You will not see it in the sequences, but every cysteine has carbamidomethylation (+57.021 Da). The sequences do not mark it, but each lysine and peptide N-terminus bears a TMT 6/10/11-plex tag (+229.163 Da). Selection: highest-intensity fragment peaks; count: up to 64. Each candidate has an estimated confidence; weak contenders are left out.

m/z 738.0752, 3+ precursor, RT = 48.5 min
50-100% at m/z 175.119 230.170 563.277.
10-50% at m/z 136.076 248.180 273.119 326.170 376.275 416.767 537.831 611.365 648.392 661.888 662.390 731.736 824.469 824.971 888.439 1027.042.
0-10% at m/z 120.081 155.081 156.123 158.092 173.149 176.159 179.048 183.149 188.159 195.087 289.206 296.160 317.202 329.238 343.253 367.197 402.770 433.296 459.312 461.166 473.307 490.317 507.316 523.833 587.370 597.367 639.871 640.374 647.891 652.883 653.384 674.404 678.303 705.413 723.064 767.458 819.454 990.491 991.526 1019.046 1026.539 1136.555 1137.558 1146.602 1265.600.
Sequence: SGTKIEFTPIDSSVDR isolated at M+2, probability 0.99
PTMs: only the fixed ones | Monoisotopic mass: 2209.1996 Da | Intensity explained: 61% | Cleavages seen: 9 of 15 | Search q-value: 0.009 | Observed mass: 2211.204 Da (M+2 peak)
Fragment ions:
| m/z | ion |
|---|---|
| 120.081 | imm. F |
| 158.092 | y(1)-NH3 |
| 175.119 | y(1) |
| 230.170 | whole tag |
| 273.119 | y(2)-NH3 |
| 289.206 | a(1) |
| 317.202 | b(1) |
| 326.170 | int PID |
| 416.767 | b(4)²⁺ |
| 459.312 | int TK |
| 473.307 | b(5)²⁺ |
| 537.831 | b(6)²⁺ |
| 563.277 | y(5) |
| 611.365 | b(7)²⁺ |
| 652.883 | b(8)-H2O²⁺ |
| 653.384 | b(8)-H2O²⁺ 13C |
| 661.888 | b(8)²⁺ |
| 662.390 | b(8)²⁺ 13C |
| 678.303 | y(6) |
| 731.736 | p-NH3³⁺ |
| 824.469 | b(11)²⁺ |
| 824.971 | b(11)²⁺ 13C |
| 888.439 | y(8) |
| 1136.555 | y(10) |
| 1137.558 | y(10) 13C |
| 1265.600 | y(11) |

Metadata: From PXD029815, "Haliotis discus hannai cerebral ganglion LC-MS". The sample analysed here came from Haliotis discus hannai. Conditions of this sample: run type: fraction series; material: cerebral ganglion; time of day: 00:00 (group D) and 12:00 (group L) mixed in TMT set. The protease used was trypsin. Recorded with HCD fragmentation (instrument: LTQ FT).